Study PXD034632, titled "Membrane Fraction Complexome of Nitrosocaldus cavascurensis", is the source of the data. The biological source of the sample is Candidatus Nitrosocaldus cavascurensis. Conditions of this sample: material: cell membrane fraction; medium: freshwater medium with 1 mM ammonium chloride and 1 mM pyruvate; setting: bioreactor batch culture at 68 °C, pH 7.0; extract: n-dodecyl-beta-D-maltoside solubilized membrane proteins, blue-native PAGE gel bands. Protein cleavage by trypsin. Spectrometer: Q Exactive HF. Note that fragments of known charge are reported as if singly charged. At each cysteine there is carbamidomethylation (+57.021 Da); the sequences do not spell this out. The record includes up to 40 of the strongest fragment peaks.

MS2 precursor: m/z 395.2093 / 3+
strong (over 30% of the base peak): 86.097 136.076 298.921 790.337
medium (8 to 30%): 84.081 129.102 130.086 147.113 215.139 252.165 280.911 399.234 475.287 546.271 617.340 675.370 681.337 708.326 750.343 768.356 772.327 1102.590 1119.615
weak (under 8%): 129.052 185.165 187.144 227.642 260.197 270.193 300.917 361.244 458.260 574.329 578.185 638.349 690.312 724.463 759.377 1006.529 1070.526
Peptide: LREM(ox)YNTLK
Estimated confidence: 99%
Mass error: -0.5 ppm
Bond coverage: 8 of 8
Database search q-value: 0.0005
Protein match: Protein translocase subunit SecE (NCAV_1548, A0A2K5ASU3)
Taxon: Candidatus Nitrosocaldus
Measured neutral mass: 1182.606 Da
Fragment assignments: Imm-L/I = 86.097, Imm-Y = 136.076, y6-NH3+ = 768.356, y1+ = 147.113, b4+ = 546.271, y1-H2O+ = 129.102, Imm-K-NH3 = 84.081, b3+ = 399.234, y1-NH3+ = 130.086, y4+ = 475.287, b6-CH4SO+ = 759.377, y3+ = 361.244, y2+ = 260.197, y8-CH4SO+ = 1006.529, b2+ = 270.193, y4-NH3+ = 458.260, y5+ = 638.349, y8+ = 1070.526